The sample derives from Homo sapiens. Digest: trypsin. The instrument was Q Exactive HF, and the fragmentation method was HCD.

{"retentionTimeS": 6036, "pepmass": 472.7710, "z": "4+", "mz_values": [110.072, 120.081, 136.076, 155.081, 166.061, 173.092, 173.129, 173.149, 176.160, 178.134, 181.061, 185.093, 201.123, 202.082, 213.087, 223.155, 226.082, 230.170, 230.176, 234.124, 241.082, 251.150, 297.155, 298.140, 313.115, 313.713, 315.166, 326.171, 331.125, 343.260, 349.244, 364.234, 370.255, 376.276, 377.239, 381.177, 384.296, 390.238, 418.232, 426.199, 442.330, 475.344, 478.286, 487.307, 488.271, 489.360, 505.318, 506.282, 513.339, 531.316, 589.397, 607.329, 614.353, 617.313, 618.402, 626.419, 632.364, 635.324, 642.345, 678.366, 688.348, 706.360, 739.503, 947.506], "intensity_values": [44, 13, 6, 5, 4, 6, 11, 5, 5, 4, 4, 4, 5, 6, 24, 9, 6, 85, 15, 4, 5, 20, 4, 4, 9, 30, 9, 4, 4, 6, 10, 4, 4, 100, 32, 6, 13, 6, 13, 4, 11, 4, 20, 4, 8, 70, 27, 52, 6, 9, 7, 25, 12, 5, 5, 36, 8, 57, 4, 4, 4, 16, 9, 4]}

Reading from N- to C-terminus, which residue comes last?
Lysine, written K.

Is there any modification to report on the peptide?
Yes. To be listed: a TMT 6/10/11-plex tag on the N-terminus and a TMT 6/10/11-plex tag on K12.

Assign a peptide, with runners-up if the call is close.
(+229.16)-FEEAENSLLHLK(+229.16), 99%

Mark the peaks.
{"y1": 376.276, "whole tag": 230.170, "y2": 489.360, "b3": 635.324, "b2": 506.282, "imm(H)": 110.072, "y3": 626.419, "b1": 377.239, "y3 2+": 313.713, "a3": 607.329, "a2": 478.286, "int LH": 251.150, "b4": 706.360, "imm(F)": 120.081, "int SL-CO": 173.129, "a1": 349.244, "int LH-CO": 223.155, "int ENS-H2O": 313.115, "int NSL": 315.166, "y4": 739.503, "b2-H2O": 488.271, "int NS": 202.082, "int SL": 201.123, "b3-H2O": 617.313, "y4 2+": 370.255, "int ENS": 331.125, "int NSL-H2O": 297.155, "b4-H2O": 688.348, "a4": 678.366, "int LLH": 364.234}

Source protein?
Serum paraoxonase/arylesterase 2 (PON2, Q15165), residues 145 to 156.